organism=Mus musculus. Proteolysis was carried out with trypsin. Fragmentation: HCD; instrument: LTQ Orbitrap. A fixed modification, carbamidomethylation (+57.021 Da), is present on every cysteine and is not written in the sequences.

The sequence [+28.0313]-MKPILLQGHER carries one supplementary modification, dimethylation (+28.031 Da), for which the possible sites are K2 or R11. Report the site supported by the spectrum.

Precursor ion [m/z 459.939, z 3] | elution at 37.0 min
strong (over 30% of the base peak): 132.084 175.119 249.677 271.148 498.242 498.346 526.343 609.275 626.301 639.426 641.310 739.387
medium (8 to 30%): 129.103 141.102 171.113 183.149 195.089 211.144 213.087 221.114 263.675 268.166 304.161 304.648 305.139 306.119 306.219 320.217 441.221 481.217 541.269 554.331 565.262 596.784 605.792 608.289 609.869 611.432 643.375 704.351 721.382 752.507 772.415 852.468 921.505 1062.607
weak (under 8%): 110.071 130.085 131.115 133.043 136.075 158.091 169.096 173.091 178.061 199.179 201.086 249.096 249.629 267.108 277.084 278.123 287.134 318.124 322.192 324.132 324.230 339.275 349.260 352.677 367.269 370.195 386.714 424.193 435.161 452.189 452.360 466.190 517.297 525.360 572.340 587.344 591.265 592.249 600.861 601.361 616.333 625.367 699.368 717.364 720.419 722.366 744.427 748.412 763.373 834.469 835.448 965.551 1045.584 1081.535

The observation of y4 at 498.242, b4 at 526.343 and b5 at 639.426 is consistent with K2 and inconsistent with R11. The location is K2: [+28.0313]-MK[+28.0313]PILLQGHER.

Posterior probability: 90%
Annotated peaks: y1 175.119, y2 304.161, y3 441.221, y3++ 221.114, y4 498.242, y5 626.301, y6 739.387, y6++ 370.195, y7 852.468, y8 965.551, y9 1062.607, y10++ 609.869, b4 526.343, b4++ 263.675, b5 639.426, b5++ 320.217, b6 752.507, y1-NH3 158.091, y2-NH3 287.134, y3-NH3 424.193, y4-NH3 481.217, y5-H2O 608.289, y5-NH3 609.275, y5-H2O++ 304.648, y5-NH3++ 305.139, y7-NH3 835.448, y9-NH3 1045.584, y10-H2O++ 600.861, y10-NH3++ 601.361, a1 132.084, a4 498.346, a5 611.432, internal PI-CO 183.149, internal GH 195.089, internal PI 211.144, internal HE-H2O 249.096, internal HE 267.108, internal GHE-H2O 306.119, internal GHE 324.132, internal PIL 324.230, internal K[+28.0313]PI 367.269, internal QGHE 452.189, H immonium 110.071